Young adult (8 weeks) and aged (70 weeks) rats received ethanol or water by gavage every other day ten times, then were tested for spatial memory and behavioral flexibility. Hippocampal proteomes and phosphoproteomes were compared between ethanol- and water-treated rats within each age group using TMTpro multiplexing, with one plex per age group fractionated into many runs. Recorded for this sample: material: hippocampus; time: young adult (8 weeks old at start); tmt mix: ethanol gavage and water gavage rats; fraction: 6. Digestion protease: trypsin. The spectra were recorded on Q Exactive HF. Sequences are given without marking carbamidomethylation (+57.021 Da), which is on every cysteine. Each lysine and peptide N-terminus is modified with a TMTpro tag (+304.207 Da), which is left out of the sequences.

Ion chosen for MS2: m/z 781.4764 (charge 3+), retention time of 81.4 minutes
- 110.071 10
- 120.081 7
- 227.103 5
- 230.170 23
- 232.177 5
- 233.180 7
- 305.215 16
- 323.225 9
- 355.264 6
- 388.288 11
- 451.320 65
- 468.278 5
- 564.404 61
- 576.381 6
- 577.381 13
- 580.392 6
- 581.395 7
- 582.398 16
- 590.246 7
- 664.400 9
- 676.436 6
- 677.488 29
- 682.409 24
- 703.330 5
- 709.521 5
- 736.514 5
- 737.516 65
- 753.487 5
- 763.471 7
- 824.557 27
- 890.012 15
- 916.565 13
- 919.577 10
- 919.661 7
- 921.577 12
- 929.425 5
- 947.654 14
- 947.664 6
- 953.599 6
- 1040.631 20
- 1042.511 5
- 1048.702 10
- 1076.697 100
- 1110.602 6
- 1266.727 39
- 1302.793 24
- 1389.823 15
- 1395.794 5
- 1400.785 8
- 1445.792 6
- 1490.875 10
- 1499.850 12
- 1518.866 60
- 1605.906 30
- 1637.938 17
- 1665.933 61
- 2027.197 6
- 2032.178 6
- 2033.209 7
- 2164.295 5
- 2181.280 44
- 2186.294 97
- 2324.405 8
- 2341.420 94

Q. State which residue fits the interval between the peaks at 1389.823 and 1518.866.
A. The gap amounts to 129.043; the matching residue is glutamate (E) at residue mass 129.043.

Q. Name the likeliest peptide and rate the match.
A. KPLEPESEFIIK
Probability correct: 99%

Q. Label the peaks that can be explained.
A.
mz,ion
451.320,y1
564.404,y2
677.488,y3
824.557,y4
953.599,y5
1040.631,y6
1266.727,y8
1605.906,y11
737.516,b1
947.654,b3
1076.697,b4
1302.793,b6
1389.823,b7
1518.866,b8
1665.933,b9
890.012,b10++
709.521,a1
919.661,a3
1048.702,a4
1490.875,a8
1637.938,a9
227.103,EP internal
590.246,PESEF internal
703.330,PESEFI internal
120.081,imm F
305.215,intact tag

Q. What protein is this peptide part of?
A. Cadherin-12 (Cdh12, F1M1A2), residues 138 to 149 (other genes whose proteins hold it: 1).

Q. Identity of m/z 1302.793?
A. Ion: b6. m/z: 1302.793. Corresponds to the first 6 residues (KPLEPE), charge 1+.

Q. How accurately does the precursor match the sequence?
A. The error is -0.2 ppm relative to the theoretical m/z of 781.4766.

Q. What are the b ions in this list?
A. b1, b3, b4, b6, b7, b8, b9 and b10.